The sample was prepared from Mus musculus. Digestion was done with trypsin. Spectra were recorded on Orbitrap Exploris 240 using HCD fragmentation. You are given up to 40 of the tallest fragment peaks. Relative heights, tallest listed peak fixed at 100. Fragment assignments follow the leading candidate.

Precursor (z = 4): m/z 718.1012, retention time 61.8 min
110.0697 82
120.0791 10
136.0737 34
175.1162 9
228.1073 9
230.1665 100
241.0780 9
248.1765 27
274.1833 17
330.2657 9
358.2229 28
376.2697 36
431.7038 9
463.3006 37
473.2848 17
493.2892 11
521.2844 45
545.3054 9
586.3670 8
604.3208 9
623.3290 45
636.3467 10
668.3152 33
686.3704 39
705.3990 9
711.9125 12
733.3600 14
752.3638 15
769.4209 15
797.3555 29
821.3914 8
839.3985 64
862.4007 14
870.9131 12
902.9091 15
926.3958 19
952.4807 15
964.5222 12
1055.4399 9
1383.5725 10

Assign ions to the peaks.
136.0737 = Y immonium, 230.1665 = tag ion, 358.2229 = b1, 376.2697 = y1, 463.3006 = y2, 473.2848 = int(DK(tmt)), 493.2892 = a2, 521.2844 = b2, 586.3670 = int(DK(tmt)I), 604.3208 = b3-CH4SO, 623.3290 = y3, 636.3467 = int(YDK(tmt)), 668.3152 = b3, 711.9125 = y8^2+, 733.3600 = b4-CH4SO, 752.3638 = y4, 769.4209 = y9^2+, 797.3555 = b4, 821.3914 = y5-H2O, 839.3985 = y5, 862.4007 = b5-CH4SO, 902.9091 = b10^2+, 926.3958 = b5, 952.4807 = y6, 1055.4399 = b6, 1383.5725 = b9-CH4SO

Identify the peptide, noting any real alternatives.
(tmt)-QYM(ox)EEENYDK(tmt)IISEC(cam)SK(tmt) 99%

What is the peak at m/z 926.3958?
m/z 926.3958 is labelled b5, which refers to the first 5 residues (QYMEE), charge 1+.

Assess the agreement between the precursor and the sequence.
From the calculated m/z, 718.1105, an error of -13.0 ppm follows.

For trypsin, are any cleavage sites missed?
Total missed: 1 (after K10).

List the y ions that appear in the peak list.
y1, y2, y3, y4, y5, y6, y8 and y9.